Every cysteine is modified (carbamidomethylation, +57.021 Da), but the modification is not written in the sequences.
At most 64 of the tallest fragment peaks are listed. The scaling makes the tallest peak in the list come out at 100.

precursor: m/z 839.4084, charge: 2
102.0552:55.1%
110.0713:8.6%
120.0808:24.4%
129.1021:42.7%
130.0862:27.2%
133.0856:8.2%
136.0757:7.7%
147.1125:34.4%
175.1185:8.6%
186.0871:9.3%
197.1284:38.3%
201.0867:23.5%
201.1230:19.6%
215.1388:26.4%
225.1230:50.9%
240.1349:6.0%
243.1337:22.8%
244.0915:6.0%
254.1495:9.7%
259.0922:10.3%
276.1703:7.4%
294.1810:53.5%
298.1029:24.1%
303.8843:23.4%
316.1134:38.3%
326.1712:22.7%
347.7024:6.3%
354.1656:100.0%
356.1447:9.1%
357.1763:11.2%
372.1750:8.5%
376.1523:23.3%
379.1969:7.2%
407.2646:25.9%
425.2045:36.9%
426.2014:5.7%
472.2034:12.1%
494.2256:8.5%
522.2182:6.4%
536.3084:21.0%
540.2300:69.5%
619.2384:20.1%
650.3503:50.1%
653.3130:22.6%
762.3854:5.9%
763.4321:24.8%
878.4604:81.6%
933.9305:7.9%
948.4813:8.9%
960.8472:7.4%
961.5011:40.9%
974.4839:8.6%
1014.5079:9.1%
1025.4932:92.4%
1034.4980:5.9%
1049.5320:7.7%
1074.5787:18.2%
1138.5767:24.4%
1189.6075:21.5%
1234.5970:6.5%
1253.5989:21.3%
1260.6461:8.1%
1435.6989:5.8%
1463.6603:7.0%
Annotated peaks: 102.0552 imm E | 120.0808 imm F | 129.1021 y1-H2O | 130.0862 y1-NH3 | 147.1125 y1 | 197.1284 a2 | 201.0867 int. EA | 215.1388 int. LE-CO | 225.1230 b2 | 243.1337 int. LE | 244.0915 int. NE | 276.1703 y2-H2O | 294.1810 y2 | 298.1029 int. EAD-H2O | 316.1134 int. EAD | 326.1712 a3 | 354.1656 b3 | 357.1763 int. INE | 376.1523 int. DIM(ox) | 407.2646 y3 | 425.2045 b4 | 472.2034 int. DINE | 522.2182 b5-H2O | 536.3084 y4 | 540.2300 b5 | 650.3503 y5 | 653.3130 b6 | 763.4321 y6 | 878.4604 y7 | 961.5011 y8-CH4SO | 1025.4932 y8 | 1074.5787 y9-CH4SO | 1138.5767 y9 | 1189.6075 y10-CH4SO | 1253.5989 y10 | 1260.6461 y11-CH4SO
Possible peptides:
- (pyro)-QLEADIM(ox)DINEIFK, 99%
Calculated mass: 1676.7967 Da
Precursor error: +3.3 ppm
Matched intensity: 82%
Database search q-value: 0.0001
Organism: Homo sapiens
Observed mass: 1676.802 Da
Residues the ladder does not order: Q1-L2

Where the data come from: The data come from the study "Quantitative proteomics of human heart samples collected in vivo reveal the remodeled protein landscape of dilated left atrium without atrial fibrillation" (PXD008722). Sample origin: Homo sapiens. Sample conditions: material: right atrium biopsy; clinical group: mitral valve regurgitation; fraction: 10. The enzyme used for digestion was trypsin. The fragmentation method was HCD, and the measurements were made on Q Exactive.